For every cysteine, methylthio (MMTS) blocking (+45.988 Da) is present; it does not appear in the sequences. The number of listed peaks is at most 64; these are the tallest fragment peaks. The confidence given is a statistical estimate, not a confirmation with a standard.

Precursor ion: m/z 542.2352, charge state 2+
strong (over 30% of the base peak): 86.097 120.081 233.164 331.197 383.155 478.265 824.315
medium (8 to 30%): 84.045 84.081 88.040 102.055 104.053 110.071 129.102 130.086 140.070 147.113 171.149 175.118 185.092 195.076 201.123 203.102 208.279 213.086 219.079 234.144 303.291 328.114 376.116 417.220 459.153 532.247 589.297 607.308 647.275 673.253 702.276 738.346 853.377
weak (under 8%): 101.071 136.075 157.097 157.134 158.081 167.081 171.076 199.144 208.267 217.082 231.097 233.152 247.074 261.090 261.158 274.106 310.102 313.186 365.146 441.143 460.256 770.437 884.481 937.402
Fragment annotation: 84.045 = imm(E-H2O), 84.081 = imm(K-NH3), 88.040 = imm(D), 102.055 = a1+, 104.053 = imm(M), 120.081 = imm(F), 129.102 = y1-H2O+, 130.086 = y1-NH3+, 147.113 = y1+, 157.097 = internal PS-CO, 167.081 = internal PS-H2O, 185.092 = internal PS, 203.102 = a2+, 213.086 = b2-H2O+, 217.082 = internal TD, 219.079 = internal DM-CO, 231.097 = b2+, 234.144 = y2+, 247.074 = internal DM, 261.090 = internal ME, 313.186 = y3-H2O+, 328.114 = b3-H2O+, 331.197 = y3+, 376.116 = internal DME, 459.153 = b4-H2O+, 460.256 = y4-H2O+, 478.265 = y4+, 589.297 = y5-H2O+, 607.308 = y5+, 738.346 = y6+, 853.377 = y7+, 937.402 = y8-NH3+
Suggested sequence: ETDMEFPSK
Match probability: 99%
Mods: none; Calculated monoisotopic mass: 1082.4590 Da; Precursor mass error: -2.9 ppm; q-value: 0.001; Protein's organism: Mus musculus; Residues the ladder does not order: E1-T2

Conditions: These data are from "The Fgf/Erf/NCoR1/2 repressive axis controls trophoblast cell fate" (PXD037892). The sample is from Mus musculus. Sample details: strain: TSGFP trophoblast stem cell line; material: trophoblast stem cells; genotype: Tbl1x-3xFlag overexpression; treatment: PD0325901; dose: 3 µM; extract: anti-FLAG co-immunoprecipitation of nuclear extract, on-bead digest; method: Q Exactive HF. The sample was digested using trypsin. MS/MS fragmentation: HCD.